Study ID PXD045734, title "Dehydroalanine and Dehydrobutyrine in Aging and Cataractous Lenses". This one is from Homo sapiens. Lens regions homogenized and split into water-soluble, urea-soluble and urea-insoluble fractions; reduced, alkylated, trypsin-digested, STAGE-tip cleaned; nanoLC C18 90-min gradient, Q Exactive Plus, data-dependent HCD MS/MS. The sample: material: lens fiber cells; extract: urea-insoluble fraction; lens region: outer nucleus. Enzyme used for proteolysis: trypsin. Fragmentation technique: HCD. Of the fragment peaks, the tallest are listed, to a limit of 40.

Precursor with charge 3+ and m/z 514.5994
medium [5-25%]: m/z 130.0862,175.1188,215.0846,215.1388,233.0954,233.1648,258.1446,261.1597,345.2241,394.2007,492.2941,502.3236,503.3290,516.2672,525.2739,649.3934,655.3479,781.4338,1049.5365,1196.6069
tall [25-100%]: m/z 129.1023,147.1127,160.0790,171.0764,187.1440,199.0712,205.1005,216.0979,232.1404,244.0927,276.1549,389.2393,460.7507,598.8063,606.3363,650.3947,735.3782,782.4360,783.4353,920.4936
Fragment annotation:
y1: 175.1188
a2: 205.1005
b2-H2O: 215.0846
y2: 232.1404
b2: 233.0954
y3: 345.2241
y7 2+: 460.7507
y4: 492.2941
y8-H2O 2+: 516.2672
y8 2+: 525.2739
y9 2+: 598.8063
y5: 606.3363
y10 2+: 655.3479
y6: 735.3782
y7: 920.4936
y8: 1049.5365
y9: 1196.6069
Possible sequences:
  MTIFEK[+57.0215]ENFIGR [90%]
Mods: carbamidomethylation on K6
Theoretical neutral mass: 1540.7708 Da
Explained intensity: 36%
From protein: Beta-crystallin A3 (CRYBA1, P05813)
Precursor neutral mass: 1540.776 Da
Residues whose order the peaks leave open: M1-T2